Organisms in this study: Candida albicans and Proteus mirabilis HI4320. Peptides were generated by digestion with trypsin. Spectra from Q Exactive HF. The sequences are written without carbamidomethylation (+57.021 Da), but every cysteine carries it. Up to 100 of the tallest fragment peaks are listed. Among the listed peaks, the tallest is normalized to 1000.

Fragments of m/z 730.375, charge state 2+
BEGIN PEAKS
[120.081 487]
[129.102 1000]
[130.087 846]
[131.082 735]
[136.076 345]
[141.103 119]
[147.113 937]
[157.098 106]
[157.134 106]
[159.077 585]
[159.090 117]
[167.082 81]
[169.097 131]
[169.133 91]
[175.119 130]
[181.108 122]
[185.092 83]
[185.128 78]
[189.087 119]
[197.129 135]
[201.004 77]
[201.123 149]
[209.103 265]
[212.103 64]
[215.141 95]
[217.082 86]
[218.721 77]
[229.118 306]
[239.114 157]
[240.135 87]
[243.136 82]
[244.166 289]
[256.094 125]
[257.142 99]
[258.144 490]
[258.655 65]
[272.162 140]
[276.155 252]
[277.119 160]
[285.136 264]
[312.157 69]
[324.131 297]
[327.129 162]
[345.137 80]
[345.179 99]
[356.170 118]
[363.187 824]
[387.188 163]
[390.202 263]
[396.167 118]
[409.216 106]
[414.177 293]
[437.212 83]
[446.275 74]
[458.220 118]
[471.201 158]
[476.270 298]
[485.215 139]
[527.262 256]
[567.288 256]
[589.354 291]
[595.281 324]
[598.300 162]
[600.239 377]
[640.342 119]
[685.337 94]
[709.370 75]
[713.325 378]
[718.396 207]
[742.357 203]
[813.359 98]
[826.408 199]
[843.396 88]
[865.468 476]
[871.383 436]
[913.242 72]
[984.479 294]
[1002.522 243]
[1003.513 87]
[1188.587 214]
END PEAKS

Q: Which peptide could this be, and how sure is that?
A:
  SAIDAHFELLSEK, very high, 99%

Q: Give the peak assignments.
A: 129.10 y1-18; 147.11 y1; 130.09 y1-17; 363.19 y3; 131.08 a2; 159.08 b2; 258.14 y2-18; 120.08 imm. F; 865.47 y7; 871.38 b8; 595.28 b6; 229.12 internal-ID; 476.27 y4; 324.13 internal-DAH; 984.48 b9; 414.18 internal-HFE; 589.35 y5; 244.17 a3; 209.10 internal-AH; 285.14 internal-HF; 390.20 internal-FEL; 527.26 internal-HFEL; 567.29 a6; 276.16 y2; 1002.52 y8; 1188.59 y10; 718.40 y6; 742.36 b7; 387.19 b4; 277.12 internal-FE; 471.20 internal-DAHF; 201.12 internal-LS; 272.16 b3; 485.22 internal-AHFE; 181.11 internal-AH-28; 189.09 internal-SE-28; 396.17 internal-HFE-18; 458.22 b5; 356.17 internal-AHF; 157.13 internal-AI-28; 345.18 y3-18; 257.14 internal-HF-28; 843.40 a8; 217.08 internal-SE; 437.21 internal-IDAH; 243.14 internal-EL; 185.13 internal-AI

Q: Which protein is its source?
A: Phage protein (PMI0817, B4ET85, Proteus mirabilis), residues 41 to 53.